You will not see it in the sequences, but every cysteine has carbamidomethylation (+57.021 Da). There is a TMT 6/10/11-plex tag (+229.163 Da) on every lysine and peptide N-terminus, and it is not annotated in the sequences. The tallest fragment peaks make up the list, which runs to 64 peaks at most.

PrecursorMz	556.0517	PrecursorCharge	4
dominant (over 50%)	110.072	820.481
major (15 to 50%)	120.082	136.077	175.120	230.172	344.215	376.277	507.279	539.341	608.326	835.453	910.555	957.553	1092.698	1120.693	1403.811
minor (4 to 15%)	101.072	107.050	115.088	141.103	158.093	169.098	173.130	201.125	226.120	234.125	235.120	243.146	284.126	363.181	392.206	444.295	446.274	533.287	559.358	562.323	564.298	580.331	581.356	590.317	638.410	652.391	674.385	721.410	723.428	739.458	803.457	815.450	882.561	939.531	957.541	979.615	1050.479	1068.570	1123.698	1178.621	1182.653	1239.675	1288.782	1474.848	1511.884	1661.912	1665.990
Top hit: NYTLNFGPQHPAAHGVLR
Confidence in the match: almost certain
Formula: C98[13C]4H154N29[15N]O26
Calculated mass: 2220.1755 Da
Share of listed intensity explained: 58%
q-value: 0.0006
From protein: NADH-quinone oxidoreductase subunit D (nuoD, Q0KCS7)
Location: 6-23
Measured neutral mass: 2220.178 Da
Residues whose order the peaks leave open: P8-Q9, G15-L17
Marked peaks:
* 175.120 = y_1 +R
* 444.295 = y_4 +GVL
* 581.356 = y_5 +H
* 652.391 = y_6 +A
* 723.428 = y_7 +A
* 820.481 = y_8 +P
* 957.541 = y_9 +H
* 1182.653 = y_11 +PQ
* 1239.675 = y_12 +G
* 344.215 = b_1 +N
* 507.279 = b_2 +Y
* 608.326 = b_3 +T
* 721.410 = b_4 +L
* 835.453 = b_5 +N
* 158.093 = y_1-17
* 803.457 = y_8-17
* 1068.570 = y_10-17
* 590.317 = b_3-18
* 580.331 = a_3
* 141.103 = int. PA-28
* 169.098 = int. PA
* 226.120 = int. PQ
* 235.120 = int. HP
* 363.181 = int. PQH
* 533.287 = int. PAAHGV
* 101.072 = imm(Q)
* 110.072 = imm(H)
* 120.082 = imm(F)
* 136.077 = imm(Y)
* 230.172 = whole tag

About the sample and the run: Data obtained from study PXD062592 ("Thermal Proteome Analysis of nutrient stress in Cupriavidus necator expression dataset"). Taxonomy: Cupriavidus necator H16. Sample conditions: strain: H16; material: cells. The digest was prepared with trypsin. The instrument was Q Exactive. Fragments with a clear isotope pattern were recalculated as singly charged ions.